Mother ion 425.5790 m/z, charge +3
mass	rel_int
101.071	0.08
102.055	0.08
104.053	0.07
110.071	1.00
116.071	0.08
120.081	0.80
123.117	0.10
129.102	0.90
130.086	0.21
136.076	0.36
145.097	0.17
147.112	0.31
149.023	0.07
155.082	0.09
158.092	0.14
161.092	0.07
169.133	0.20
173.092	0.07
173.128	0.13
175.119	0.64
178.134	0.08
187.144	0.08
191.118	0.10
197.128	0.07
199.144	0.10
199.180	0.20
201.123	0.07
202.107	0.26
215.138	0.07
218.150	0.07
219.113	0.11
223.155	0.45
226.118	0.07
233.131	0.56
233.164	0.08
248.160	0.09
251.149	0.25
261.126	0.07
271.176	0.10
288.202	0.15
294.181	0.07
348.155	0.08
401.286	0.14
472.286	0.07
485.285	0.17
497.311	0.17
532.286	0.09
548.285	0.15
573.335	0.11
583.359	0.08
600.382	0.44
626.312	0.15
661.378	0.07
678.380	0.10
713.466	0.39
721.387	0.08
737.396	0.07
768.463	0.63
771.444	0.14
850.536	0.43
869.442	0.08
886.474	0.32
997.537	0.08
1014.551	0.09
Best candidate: IFKDNQQIIR (high)
Chemical formula: C57H95N17O16
Matched intensity: 22%
Bond coverage: 5 of 9
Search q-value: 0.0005
From protein: cAMP-dependent protein kinase type II regulatory subunit (G4LV34)
Protein's organism: Schistosoma mansoni
Observed mass: 1273.715 Da
What each peak is:
  101.071 imm. Q
  120.081 imm. F
  158.092 y1-NH3
  175.119 y1
  233.164 a2
  271.176 y2-NH3
  288.202 y2
  401.286 y3
  771.444 y6
  869.442 y7-NH3
  886.474 y7
  997.537 y8-NH3

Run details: The sample was prepared from Schistosoma mansoni. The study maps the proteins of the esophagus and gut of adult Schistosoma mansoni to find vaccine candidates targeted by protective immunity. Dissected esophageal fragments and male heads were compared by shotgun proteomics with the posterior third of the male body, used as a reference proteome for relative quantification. Sample conditions: material: male posterior third (back end); time: adult, 45 days after mouse infection; sex: male. Digest: trypsin.